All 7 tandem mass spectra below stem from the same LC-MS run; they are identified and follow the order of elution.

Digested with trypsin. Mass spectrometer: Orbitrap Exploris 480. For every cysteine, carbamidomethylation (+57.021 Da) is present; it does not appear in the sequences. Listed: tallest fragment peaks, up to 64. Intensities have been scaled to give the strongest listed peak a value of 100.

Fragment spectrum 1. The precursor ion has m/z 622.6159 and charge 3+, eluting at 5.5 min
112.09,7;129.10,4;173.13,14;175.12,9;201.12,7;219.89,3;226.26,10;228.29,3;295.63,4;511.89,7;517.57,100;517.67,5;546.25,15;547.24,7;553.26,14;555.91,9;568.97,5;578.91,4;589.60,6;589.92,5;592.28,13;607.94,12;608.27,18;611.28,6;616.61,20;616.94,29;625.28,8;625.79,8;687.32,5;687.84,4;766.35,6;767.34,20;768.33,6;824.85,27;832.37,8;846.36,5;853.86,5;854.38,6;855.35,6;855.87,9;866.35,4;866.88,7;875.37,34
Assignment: VTDCRETGSSRAPNCR [0.90]
Matched intensity: 65%; Residues the ladder does not order: V1-T2, C4-E6, T7-R11, P13-N14
Assignments:
* 517.57 = y13(3+)
* 875.37 = y15-17(2+)
* 616.94 = prec-17(3+)
* 824.85 = y14-17(2+)
* 616.61 = prec-18(3+)
* 767.34 = y13-17(2+)
* 546.25 = y4
* 553.26 = y10(2+)
* 173.13 = a2
* 555.91 = y14(3+)
* 175.12 = y1
* 625.28 = b11(2+)
* 112.09 = immonium R-17
* 201.12 = b2
* 766.35 = b14(2+)
* 687.32 = y12-17(2+)
* 846.36 = b15(2+)

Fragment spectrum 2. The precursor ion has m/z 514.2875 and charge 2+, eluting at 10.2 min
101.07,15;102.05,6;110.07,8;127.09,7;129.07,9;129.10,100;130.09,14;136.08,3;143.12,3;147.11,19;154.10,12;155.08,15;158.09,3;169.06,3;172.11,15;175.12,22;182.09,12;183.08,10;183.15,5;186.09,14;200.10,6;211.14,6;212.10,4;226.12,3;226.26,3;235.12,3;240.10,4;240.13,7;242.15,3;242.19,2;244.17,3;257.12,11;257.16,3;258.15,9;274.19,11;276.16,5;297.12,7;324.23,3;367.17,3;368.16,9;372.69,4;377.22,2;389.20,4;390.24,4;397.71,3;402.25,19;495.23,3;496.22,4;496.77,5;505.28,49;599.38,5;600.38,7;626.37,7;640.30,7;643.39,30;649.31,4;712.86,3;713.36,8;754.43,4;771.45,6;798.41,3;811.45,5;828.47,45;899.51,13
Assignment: QAGQQLQVR [0.99]
Matched intensity: 50%; Residues the ladder does not order: Q5-L6
Assignments:
* 505.28 = prec-18(2+)
* 828.47 = y7
* 643.39 = y5
* 175.12 = y1
* 402.25 = y3
* 101.07 = a1
* 172.11 = a2
* 186.09 = int GQ
* 899.51 = y8
* 182.09 = b2-18
* 257.12 = b3
* 274.19 = y2
* 183.08 = b2-17
* 129.07 = int AG
* 368.16 = b4-17
* 200.10 = b2
* 771.45 = y6
* 811.45 = y7-17
* 240.10 = b3-17
* 754.43 = y6-17
* 495.23 = b5-18
* 367.17 = b4-18
* 257.16 = y2-17
* 158.09 = y1-17
* 242.15 = int QL

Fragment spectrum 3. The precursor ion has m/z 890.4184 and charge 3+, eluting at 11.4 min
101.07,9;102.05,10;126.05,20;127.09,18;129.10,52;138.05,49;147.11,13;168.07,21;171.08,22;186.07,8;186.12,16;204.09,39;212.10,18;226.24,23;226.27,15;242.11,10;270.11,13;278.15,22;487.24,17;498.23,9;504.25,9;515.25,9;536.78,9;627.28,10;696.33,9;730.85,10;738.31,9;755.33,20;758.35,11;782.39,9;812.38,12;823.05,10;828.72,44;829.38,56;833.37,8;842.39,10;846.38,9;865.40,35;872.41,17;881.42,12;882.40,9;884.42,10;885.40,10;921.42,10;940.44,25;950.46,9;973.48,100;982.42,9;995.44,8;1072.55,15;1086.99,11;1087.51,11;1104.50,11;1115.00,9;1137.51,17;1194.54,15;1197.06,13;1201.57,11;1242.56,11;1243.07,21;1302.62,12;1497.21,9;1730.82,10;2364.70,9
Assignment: GKPNTGQEQPGDSATEVPSREPEMK [0.90]
Matched intensity: 43%; Residues the ladder does not order: G1-K2, P3-E8, P10-D12, S13-A14, P18-E21, P22-E23
Assignments:
* 973.48 = y8
* 129.10 = y1-18
* 828.72 = y23(3+)
* 865.40 = y16(2+)
* 940.44 = b9
* 278.15 = y2
* 487.24 = y8(2+)
* 186.12 = b2
* 1072.55 = y9
* 147.11 = y1
* 270.11 = int PGD
* 1302.62 = y11
* 812.38 = b8
* 1201.57 = y10
* 1242.56 = y23(2+)
* 102.05 = immonium E
* 730.85 = y13(2+)
* 884.42 = prec-18(3+)
* 498.23 = int PNTGQ
* 101.07 = immonium Q
* 536.78 = y9(2+)
* 504.25 = y4
* 696.33 = int PSREPE

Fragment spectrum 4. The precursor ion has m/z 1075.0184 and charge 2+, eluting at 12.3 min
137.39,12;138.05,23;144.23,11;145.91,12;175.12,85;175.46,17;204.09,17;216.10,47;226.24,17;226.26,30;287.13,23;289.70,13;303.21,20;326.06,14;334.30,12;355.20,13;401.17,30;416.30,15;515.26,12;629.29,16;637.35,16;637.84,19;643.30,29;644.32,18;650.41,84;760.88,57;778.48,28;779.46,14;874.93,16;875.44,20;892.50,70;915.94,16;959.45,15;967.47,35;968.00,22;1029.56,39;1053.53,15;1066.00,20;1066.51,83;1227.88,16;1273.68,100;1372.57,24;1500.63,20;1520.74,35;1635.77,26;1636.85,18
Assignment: SQANLDSCPFHNQPHLKR [0.99]
Matched intensity: 65%; Residues the ladder does not order: S1-Q2, S7-C8, P9-F10, P14-H15
Assignments:
* 1273.68 = y10
* 175.12 = y1
* 650.41 = y5
* 1066.51 = prec-17(2+)
* 892.50 = y7
* 760.88 = y12(2+)
* 216.10 = b2
* 1029.56 = y8
* 1520.74 = y12
* 967.47 = y16(2+)
* 401.17 = b4
* 778.48 = y6
* 1635.77 = y13
* 287.13 = b3
* 303.21 = y2
* 1066.00 = prec-18(2+)
* 637.35 = y10(2+)
* 874.93 = y14(2+)
* 629.29 = b6
* 416.30 = y3

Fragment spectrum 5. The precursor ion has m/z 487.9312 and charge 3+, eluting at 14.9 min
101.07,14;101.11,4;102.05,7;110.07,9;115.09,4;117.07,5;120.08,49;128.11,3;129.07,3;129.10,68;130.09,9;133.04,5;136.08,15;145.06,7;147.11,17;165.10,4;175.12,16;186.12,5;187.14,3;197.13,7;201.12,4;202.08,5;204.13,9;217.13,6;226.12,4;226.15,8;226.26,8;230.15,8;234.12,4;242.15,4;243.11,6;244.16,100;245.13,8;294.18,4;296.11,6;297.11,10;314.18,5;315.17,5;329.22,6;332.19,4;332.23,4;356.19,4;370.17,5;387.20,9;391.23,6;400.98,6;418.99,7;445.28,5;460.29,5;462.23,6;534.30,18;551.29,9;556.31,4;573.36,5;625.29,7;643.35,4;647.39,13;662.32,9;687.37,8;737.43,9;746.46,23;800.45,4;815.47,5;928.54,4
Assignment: KGSNFQLNQLQGK [0.98]
Matched intensity: 37%; Residues the ladder does not order: K1-G2, S3-N4, F5-Q6, N8-Q9
Assignments:
* 129.10 = y1-18
* 120.08 = immonium F
* 147.11 = y1
* 101.07 = immonium Q
* 130.09 = y1-17
* 662.32 = b6
* 387.20 = b4
* 204.13 = y2
* 687.37 = y6
* 315.17 = y3-17
* 370.17 = b4-17
* 314.18 = y3-18
* 445.28 = y4
* 186.12 = b2
* 356.19 = int QLN
* 101.11 = a1
* 332.19 = y3
* 800.45 = y7
* 556.31 = y5-17
Looks chimeric with: TKVIPYVR (2+, m/z 488.30): y1 175.12, b2 230.15, b3 329.22, y4 534.30, y5 647.39, y6 746.46

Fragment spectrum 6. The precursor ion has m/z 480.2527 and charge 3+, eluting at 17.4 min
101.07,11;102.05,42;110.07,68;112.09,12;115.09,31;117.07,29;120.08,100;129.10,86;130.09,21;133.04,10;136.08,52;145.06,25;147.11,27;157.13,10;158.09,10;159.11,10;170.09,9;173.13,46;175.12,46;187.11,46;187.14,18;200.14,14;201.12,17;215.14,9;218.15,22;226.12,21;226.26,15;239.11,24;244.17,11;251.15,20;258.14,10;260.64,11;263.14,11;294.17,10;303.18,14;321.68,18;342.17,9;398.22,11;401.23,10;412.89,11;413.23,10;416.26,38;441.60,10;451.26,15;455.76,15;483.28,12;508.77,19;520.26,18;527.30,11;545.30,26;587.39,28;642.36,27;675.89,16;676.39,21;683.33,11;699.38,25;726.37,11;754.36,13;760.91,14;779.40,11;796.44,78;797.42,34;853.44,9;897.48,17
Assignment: GSFIHTPGPELQR [0.99]
Matched intensity: 43%; Residues the ladder does not order: G1-S2, F3-H5
Assignments:
* 120.08 = immonium F
* 796.44 = y7
* 110.07 = immonium H
* 175.12 = y1
* 102.05 = immonium E
* 416.26 = y3
* 117.07 = a2
* 642.36 = y5
* 545.30 = y4
* 699.38 = y6
* 145.06 = b2
* 508.77 = y9-18(2+)
* 321.68 = y5(2+)
* 897.48 = y8
* 303.18 = y2
* 112.09 = immonium R-17
* 527.30 = y4-18
* 101.07 = immonium Q
* 398.22 = int FIH
* 158.09 = y1-17
Looks chimeric with: RHPEYAVSVLLR (3+, m/z 480.61): b2 294.17, b4 520.26, y5 587.39, b5 683.33, b6 754.36

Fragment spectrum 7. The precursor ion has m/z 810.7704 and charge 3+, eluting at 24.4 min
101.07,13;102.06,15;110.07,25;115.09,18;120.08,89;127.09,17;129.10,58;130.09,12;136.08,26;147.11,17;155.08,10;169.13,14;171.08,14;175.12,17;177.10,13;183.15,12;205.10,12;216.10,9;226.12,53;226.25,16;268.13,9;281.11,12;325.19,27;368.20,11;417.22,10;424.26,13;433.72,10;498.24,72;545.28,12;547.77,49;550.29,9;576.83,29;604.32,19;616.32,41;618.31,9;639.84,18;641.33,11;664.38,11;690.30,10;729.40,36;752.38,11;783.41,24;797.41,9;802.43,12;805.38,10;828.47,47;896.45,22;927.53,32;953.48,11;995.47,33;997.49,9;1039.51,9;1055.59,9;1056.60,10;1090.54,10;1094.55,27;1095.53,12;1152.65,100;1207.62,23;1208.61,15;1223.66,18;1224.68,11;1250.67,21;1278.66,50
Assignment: HRLQAEMEVLAPQVVLAQGGGAR [0.99]
Matched intensity: 58%; Residues the ladder does not order: H1-E6, G19-A22
Assignments:
* 1152.65 = y12
* 498.24 = b8(2+)
* 226.12 = int PQ
* 1278.66 = b11
* 547.77 = b9(2+)
* 828.47 = y9
* 616.32 = y7
* 729.40 = y8
* 995.47 = b8
* 927.53 = y10
* 576.83 = y12(2+)
* 1094.55 = b9
* 110.07 = immonium H
* 1207.62 = b10
* 1250.67 = a11
* 604.32 = b10(2+)
* 1223.66 = y13
* 639.84 = b11(2+)
* 175.12 = y1
* 102.06 = immonium E
* 424.26 = int PQVV
* 101.07 = immonium Q
* 545.28 = y6
* 752.38 = b13(2+)
* 368.20 = b6(2+)
* 1056.60 = y11 isotope
* 433.72 = b7(2+)
* 417.22 = y5
* 1055.59 = y11